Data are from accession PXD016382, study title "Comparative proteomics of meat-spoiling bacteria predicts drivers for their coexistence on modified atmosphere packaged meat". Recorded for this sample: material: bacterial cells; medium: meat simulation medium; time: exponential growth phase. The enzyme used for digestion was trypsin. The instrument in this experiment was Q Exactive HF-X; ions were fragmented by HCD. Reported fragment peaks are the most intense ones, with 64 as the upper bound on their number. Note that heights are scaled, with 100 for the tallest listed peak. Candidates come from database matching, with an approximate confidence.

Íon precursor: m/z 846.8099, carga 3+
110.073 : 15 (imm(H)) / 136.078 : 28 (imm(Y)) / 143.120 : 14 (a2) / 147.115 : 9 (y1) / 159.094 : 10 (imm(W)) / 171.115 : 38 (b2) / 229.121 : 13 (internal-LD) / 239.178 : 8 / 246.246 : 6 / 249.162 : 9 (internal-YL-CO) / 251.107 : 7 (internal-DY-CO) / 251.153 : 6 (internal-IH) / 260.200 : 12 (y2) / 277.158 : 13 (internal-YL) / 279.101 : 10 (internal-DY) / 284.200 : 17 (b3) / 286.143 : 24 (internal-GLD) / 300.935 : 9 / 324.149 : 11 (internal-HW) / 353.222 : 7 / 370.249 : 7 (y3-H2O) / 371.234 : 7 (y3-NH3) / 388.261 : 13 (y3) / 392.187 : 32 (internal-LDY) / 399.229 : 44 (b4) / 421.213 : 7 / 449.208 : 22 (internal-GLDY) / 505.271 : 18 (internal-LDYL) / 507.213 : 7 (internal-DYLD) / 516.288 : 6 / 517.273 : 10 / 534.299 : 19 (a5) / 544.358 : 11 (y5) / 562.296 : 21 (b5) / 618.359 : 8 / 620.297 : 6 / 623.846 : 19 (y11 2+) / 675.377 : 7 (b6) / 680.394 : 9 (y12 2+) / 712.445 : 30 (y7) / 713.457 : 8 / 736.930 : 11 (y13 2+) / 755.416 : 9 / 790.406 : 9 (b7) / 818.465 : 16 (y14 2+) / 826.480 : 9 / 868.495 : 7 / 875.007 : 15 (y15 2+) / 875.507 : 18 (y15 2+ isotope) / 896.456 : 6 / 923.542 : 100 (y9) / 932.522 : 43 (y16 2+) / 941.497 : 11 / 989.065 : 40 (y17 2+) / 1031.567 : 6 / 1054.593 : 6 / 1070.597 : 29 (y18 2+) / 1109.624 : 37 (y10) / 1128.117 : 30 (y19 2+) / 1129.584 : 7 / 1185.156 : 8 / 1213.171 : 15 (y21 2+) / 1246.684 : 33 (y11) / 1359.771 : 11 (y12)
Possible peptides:
- LGLDYLDLYLIHWPNPAGVQIK (confident)
Molecular formula: C122H184N28O31
Calculated monoisotopic mass: 2537.3682 Da
Share of listed intensity explained: 86%
Protein match: Aldo/keto reductase (C122C_1713, A0A9Q3SY42)
Measured neutral mass: 2537.408 Da
Order not shown by the fragments: P14-N15, P16-A17, G18-V19